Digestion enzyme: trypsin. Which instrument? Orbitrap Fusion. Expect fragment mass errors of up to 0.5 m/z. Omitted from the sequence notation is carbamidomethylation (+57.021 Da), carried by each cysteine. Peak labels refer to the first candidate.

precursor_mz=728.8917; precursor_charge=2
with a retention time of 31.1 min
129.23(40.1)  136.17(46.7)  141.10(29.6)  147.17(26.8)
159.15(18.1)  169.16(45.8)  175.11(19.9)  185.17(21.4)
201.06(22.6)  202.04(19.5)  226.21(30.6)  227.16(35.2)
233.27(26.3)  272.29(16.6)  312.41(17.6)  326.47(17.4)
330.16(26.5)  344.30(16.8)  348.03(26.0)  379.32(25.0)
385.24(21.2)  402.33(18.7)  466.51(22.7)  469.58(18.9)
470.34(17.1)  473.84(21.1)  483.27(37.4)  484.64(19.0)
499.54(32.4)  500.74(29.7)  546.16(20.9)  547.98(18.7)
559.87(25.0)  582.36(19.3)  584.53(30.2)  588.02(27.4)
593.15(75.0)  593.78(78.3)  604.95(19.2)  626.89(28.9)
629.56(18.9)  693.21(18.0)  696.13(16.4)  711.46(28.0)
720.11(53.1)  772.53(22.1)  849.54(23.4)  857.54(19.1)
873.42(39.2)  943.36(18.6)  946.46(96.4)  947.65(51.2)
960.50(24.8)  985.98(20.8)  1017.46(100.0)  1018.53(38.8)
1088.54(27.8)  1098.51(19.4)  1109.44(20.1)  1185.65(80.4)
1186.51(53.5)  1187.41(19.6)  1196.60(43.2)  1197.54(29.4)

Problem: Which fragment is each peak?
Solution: y1 +R (175.11); y3 +PL (385.24); y4 +N (499.54); y8 (873.42); y9 +S (960.50); y10 +G (1017.46); y11 +A (1088.54); y12 +P (1185.65); y12++ (593.78); b2 +SA (159.15); b3 +L (272.29); b2-H2O (141.10); b7 or y12-H2O++ (584.53); y7 or b9 (772.53); p-H2O++ (720.11); y10 iso1 (1018.53); y12 iso1 (1186.51)

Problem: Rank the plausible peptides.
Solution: SALPAGSTSVSNPLR
Est. probability: 0.99

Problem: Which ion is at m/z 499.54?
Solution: The identity of the m/z 499.54 peak is y4: the last 4 residues (NPLR), charge 1+.

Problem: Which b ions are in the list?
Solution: b2 and b3.